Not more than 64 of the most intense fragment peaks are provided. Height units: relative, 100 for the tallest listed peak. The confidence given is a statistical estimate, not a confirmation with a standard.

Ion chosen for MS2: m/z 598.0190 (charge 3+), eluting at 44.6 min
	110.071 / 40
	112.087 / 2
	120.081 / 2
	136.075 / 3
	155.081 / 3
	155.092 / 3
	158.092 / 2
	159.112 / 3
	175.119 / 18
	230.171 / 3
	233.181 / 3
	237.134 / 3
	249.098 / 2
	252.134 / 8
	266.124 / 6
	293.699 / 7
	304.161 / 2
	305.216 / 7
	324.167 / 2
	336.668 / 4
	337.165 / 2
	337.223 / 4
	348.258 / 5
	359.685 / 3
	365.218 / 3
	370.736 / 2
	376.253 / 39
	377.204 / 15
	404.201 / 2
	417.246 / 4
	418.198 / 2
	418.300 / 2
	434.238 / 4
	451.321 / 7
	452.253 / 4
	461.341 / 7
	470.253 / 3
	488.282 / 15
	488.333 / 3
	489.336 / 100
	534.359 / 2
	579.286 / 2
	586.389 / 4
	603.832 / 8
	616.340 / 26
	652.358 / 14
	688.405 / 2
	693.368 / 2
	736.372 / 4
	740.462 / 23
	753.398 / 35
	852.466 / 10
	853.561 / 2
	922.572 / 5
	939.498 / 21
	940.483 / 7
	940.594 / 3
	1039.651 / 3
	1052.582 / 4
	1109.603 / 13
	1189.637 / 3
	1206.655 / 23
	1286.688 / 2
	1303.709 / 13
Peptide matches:
1. (tmtpro)-ALPPGLSVHQALER (99%)
Chemical formula: C74[13C]7H135N21[15N]2O22
Precursor mass error: +1.3 ppm
Matched intensity: 86%
Cleavages seen: 13 of 13
Protein: Phosphoribosylformylglycinamidine synthase (PFAS, O15067)
Protein positions: 654-667
Precursor neutral mass: 1791.035 Da
Cleavage: one end was not made by the enzyme
Residues the ladder does not order: none
Fragment annotation: imm(H) 110.07; imm(R-NH3) 112.09; PG internal 155.08; y_1-NH3 158.09; y_1 175.12; VH internal 237.13; PPG internal 252.13; HQ internal 266.12; y_2 304.16; tag ion 305.22; SVH internal 324.17; a_1 348.26; LPPG internal 365.22; b_1 376.25; y_6^2+ 377.20; y_3 417.25; PPGLS internal 452.25; a_2 461.34; y_8^2+ 470.25; y_4 488.28; b_2 489.34; b_3 586.39; y_11^2+ 603.83; y_5 616.34; y_12^2+ 652.36; b_11^2+ 688.41; y_6-NH3 736.37; b_5 740.46; y_6 753.40; y_7 852.47; b_7-H2O 922.57; y_8 939.50; b_8 1039.65; y_9 1052.58; y_10 1109.60; y_11-NH3 1189.64; y_11 1206.66; y_12-NH3 1286.69; y_12 1303.71

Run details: The sample was sourced from Homo sapiens. Sample details: material: cells. The peptides result from digestion with trypsin. Fragmentation used: HCD.